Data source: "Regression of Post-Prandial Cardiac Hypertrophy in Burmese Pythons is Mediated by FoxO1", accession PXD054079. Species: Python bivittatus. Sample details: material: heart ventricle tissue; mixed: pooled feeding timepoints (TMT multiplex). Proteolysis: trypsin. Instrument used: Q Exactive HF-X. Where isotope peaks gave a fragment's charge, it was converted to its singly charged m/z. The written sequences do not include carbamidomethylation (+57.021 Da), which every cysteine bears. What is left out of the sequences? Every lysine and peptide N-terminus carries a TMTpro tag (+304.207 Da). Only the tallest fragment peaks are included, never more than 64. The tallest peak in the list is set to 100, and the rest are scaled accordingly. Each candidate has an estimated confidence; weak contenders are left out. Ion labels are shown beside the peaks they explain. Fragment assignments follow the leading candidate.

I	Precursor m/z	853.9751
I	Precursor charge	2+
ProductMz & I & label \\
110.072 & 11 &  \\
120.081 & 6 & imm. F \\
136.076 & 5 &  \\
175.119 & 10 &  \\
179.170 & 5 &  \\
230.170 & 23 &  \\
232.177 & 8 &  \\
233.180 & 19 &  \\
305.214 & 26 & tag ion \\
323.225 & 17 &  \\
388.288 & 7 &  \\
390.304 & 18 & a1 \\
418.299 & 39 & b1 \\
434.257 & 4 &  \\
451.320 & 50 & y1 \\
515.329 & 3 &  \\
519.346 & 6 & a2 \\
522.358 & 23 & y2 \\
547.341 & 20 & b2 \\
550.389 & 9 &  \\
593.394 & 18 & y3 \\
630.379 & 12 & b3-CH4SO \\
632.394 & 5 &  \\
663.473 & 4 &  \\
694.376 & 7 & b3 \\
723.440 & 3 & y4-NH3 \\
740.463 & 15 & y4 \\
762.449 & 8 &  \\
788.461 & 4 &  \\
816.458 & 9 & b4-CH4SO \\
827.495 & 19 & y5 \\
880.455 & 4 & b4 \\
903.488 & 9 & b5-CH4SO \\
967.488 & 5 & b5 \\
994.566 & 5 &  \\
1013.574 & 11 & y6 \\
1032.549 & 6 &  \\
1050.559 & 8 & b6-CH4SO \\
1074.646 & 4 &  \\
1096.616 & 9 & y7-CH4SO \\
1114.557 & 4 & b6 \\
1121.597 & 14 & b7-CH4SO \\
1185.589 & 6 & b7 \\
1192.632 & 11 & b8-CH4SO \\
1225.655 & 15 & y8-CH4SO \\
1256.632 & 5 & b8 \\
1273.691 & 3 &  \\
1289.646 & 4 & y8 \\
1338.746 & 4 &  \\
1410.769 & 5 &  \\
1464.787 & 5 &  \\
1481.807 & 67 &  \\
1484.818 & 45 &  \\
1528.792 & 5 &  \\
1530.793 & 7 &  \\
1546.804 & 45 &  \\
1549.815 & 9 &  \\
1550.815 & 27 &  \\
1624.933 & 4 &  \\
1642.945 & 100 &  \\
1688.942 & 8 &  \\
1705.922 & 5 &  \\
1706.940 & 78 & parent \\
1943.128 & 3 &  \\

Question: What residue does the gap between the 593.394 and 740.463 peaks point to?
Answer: The peaks are 147.069 apart, matching phenylalanine (F) with residue mass 147.068.

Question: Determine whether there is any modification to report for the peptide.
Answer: Yes, oxidation on M3.

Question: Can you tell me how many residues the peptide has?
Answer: Residues: 9.

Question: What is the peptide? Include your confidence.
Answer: IEM[Oxidation]WSFAAK
Confidence in the match: 0.99
Alternatives: none in contention

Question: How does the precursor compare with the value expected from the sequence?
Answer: That is an error of -0.1 ppm, since the calculated m/z is 853.9752.

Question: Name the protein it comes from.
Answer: Golgi apparatus protein 1 (LOC103059130, A0A9F5J9N4), residues 666 to 674.

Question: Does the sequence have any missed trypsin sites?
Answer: No.